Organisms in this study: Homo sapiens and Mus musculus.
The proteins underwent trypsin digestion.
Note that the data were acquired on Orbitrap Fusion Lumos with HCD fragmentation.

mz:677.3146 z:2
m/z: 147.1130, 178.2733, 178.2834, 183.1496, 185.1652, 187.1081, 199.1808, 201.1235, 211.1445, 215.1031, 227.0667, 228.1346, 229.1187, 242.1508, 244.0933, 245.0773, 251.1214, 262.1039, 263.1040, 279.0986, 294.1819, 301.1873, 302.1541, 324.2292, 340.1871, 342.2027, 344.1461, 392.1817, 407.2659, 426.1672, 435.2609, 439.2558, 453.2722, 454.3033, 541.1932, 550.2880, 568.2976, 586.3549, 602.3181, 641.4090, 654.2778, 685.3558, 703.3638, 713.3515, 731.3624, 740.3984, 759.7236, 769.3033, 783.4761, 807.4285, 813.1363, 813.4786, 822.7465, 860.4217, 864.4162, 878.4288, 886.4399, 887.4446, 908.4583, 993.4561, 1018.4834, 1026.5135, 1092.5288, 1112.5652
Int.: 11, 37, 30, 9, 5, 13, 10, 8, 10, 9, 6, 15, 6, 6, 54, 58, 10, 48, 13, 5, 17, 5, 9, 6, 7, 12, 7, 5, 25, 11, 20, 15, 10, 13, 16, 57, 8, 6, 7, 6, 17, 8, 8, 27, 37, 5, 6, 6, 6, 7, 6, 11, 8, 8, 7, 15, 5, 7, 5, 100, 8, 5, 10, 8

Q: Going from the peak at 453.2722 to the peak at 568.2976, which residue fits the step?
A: With a residue mass of 115.0269, aspartate (D) matches the gap of 115.0254.

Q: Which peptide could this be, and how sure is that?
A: EPIIDYFDVQD
Posterior probability: 99%

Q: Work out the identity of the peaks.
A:
mz,ion
993.4561,b8
245.0773,y2-17
550.2880,b5-18
244.0933,y2-18
262.1039,y2
731.3624,b6
713.3515,b6-18
435.2609,b4-18
541.1932,int(DYFD)
878.4288,b7
228.1346,int(VQ)
439.2558,int(PIID)
187.1081,int(DV-28)
263.1040,int(FD)
342.2027,int(IID)
426.1672,int(DYF)
1092.5288,b9
211.1445,int(PI)
453.2722,b4
215.1031,int(DV)
183.1496,int(PI-28)
201.1235,int(ID-28)
568.2976,b5
703.3638,a6
860.4217,b7-18
344.1461,y3-17
602.3181,int(PIIDY)
340.1871,b3
229.1187,int(ID)
324.2292,int(PII)
769.3033,y6-17
392.1817,int(IDY)
279.0986,int(DY)

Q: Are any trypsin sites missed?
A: There are none.

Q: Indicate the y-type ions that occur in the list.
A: y2.

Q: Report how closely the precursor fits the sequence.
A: The m/z calculates to 677.3141, so the error is +0.8 ppm.

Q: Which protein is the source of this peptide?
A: Transcriptional repressor NF-X1 (NFX1, Q12986, Homo sapiens), residues 1110 to 1120.